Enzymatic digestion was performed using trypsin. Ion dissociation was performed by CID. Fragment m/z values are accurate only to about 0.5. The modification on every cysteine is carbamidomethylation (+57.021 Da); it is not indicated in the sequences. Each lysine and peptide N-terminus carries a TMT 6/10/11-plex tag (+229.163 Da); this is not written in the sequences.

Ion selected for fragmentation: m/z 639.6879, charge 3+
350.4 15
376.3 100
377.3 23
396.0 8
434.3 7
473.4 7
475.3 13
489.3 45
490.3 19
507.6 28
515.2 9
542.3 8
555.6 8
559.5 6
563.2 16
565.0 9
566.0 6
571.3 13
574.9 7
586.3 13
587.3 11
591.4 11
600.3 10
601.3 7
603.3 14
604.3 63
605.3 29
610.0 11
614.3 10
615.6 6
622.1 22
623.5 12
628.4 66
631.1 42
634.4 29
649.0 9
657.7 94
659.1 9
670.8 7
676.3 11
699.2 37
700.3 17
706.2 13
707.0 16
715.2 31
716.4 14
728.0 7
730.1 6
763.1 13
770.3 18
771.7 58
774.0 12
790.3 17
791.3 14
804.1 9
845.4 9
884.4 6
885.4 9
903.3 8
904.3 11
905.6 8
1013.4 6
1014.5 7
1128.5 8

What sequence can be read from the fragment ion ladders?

The precursor ion at m/z 639.6879 carries charge 3+, so its neutral mass is 1916.042 Da.

y series (read from the C-terminus; start 19.018, water plus a proton):
y1 376.3: +357.3 = K(+229.16)
y2 489.3: +113.0 = L/I
y3 604.3: +115.0 = D
y4 790.3: +186.0 = W
y5 904.3: +114.0 = N
From the final y ion to the full peptide (MH+): 1012.7 = a gap of unknown composition

The b-ion series, read from the N-terminus, with a start of 1.007 (one proton):
b? 515.2: +514.2 = a gap consistent with E + R, or V + W, after taking off the terminal +229.16
b? 699.2: +184.0 = a gap consistent with A + L/I, or P + S
b? 770.3: +71.1 = A
b? 884.4: +114.1 = N
b? 1013.4: +129.0 = E

Result: (514.2 Da)(184.0 Da)ANENWDLK, incomplete where a mass is shown. L stands for leucine or isoleucine, which have the same mass.

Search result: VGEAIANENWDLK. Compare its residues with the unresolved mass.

Gap 514.2 -> [TMT6plex]-VGE (514.295)
Gap 184.0 -> AI (184.121)
Its calculated mass is 1916.041 Da, and the precursor gives 1916.042.

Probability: 0.99
Peak labels: y1+ +K = 376.3, y2+ +L = 489.3, y3+ +D = 604.3, y4+ +W = 790.3, y5+ +N = 904.3, y8++ +ANE = 610.0, b3+ +VGE = 515.2, b5+ +AI = 699.2, b6+ +A = 770.3, b7+ +N = 884.4, b8+ +E = 1013.4, b10++ +NW = 657.7, b11++ +D = 715.2, b12++ +L = 771.7, b4+ or y3-H2O+ = 586.3, y1+ isotope = 377.3, y2+ isotope = 490.3, y3+ isotope = 605.3, b5+ isotope = 700.3